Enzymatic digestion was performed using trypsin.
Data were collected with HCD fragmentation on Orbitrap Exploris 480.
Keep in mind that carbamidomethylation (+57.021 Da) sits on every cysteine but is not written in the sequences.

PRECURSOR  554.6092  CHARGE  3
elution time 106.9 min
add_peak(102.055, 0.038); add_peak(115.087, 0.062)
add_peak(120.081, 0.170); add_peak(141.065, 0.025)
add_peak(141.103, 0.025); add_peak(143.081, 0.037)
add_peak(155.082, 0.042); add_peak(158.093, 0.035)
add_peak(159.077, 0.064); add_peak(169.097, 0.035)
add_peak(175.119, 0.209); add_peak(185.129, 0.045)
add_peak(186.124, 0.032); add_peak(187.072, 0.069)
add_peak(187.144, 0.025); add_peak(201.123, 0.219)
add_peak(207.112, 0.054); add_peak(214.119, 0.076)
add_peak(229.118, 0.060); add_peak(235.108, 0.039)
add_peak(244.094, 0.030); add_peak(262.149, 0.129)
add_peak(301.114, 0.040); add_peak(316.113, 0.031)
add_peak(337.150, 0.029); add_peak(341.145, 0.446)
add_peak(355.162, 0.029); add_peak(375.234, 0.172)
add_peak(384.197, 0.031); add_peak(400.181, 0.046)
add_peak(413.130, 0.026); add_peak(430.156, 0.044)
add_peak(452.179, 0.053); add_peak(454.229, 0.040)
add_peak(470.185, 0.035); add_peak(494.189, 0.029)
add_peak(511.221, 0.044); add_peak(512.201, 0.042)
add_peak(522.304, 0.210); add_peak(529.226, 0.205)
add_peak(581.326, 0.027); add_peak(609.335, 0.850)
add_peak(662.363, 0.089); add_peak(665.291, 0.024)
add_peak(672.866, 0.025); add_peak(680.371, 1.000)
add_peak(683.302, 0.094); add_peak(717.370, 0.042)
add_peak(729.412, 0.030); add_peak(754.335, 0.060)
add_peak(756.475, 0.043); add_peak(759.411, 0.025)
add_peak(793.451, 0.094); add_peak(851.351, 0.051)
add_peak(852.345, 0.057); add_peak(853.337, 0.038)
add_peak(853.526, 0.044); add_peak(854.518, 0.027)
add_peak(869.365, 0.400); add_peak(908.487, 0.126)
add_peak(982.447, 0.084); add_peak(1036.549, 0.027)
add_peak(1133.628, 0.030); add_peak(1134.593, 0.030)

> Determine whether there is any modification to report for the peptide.
No, there is none to report.

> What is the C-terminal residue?
R (arginine).

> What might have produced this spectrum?
- VNGEEPGADIASFLSR | 0.99

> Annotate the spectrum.
102.055 imm. E, 120.081 imm. F, 141.065 int. AS-H2O, 155.082 int. PG, 158.093 y1-NH3+, 159.077 int. AS, 175.119 y1+, 185.129 int. IA, 186.124 a2+, 187.072 int. GE, 201.123 int. LS, 207.112 int. SF-CO, 214.119 b2+, 229.118 int. DI, 235.108 int. SF, 244.094 int. GAD, 262.149 y2+, 301.114 int. NGE, 316.113 int. GEE, 341.145 int. PGAD, 355.162 int. EPGA, 375.234 y3+, 400.181 b4+, 430.156 int. NGEE, 454.229 int. PGADI, 512.201 b5-NH3+, 522.304 y4+, 529.226 b5+, 609.335 y5+, 662.363 y6-H2O+, 665.291 b7-H2O+, 680.371 y6+, 683.302 b7+, 754.335 b8+, 793.451 y7+, 851.351 b9-H2O+, 852.345 b9-NH3+, 869.365 b9+, 908.487 y8+, 982.447 b10+, 1036.549 y10+

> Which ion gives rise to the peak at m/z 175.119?
The signal at m/z 175.119 is annotated y1+: the last residue (R), charge 1+.

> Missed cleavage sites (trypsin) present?
There are none.

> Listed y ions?
y1, y2, y3, y4, y5, y6, y7, y8 and y10.

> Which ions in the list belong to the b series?
b2, b4, b5, b7, b8, b9 and b10.